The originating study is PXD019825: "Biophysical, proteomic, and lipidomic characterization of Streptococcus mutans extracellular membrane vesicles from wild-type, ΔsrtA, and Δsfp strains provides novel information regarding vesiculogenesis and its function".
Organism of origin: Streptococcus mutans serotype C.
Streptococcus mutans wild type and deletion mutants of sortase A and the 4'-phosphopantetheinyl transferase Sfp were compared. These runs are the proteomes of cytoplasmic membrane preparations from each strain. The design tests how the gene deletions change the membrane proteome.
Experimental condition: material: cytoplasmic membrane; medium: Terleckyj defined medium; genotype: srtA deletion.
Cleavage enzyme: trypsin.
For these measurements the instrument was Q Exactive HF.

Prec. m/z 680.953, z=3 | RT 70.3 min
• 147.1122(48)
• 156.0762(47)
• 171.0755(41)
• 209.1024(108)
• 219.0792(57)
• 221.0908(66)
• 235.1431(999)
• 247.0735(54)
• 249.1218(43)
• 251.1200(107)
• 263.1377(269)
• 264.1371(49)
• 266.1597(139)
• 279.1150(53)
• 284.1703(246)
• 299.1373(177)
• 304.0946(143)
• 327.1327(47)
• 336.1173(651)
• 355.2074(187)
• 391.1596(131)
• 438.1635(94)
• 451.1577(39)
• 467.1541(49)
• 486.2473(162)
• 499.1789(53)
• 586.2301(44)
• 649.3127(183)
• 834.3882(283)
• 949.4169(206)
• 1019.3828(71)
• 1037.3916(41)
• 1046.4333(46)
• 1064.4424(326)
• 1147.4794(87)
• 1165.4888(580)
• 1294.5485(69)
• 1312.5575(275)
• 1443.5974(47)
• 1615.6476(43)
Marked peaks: 147.1122 y1 +K; 284.1703 y2 +H; 355.2074 y3 +A; 486.2473 y4 +M; 649.3127 y5 +Y; 834.3882 y7 +GQ; 949.4169 y8 +D; 1064.4424 y9 +D; 1165.4888 y10 +T; 1312.5575 y11 +F; 1443.5974 y12 +M; 1615.6476 y14 +GD; 263.1377 b2 +VY; 266.1597 y2-18; 1046.4333 y9-18; 1147.4794 y10-18; 1294.5485 y11-18; 235.1431 a2; 209.1024 AH internal; 219.0792 DM-28 internal; 221.0908 YG internal; 247.0735 DM internal; 249.1218 FT internal; 251.1200 MF-28 internal; 279.1150 MF internal; 299.1373 YY-28 internal; 304.0946 GDM internal; 327.1327 YY internal; 336.1173 YGD internal; 467.1541 YGDM internal; 499.1789 YYGD internal
Proposed peptide: VYYGDMFTDDGQYMAHK (0.99)
Modifications: none
Formula: C91H125N21O29S2
Theoretical neutral mass: 2039.8393 Da
Share of listed intensity explained: 91%
Bonds covered: 13 of 16
Order not fixed by the main ion series: V1-Y2, G4-D5, G11-Q12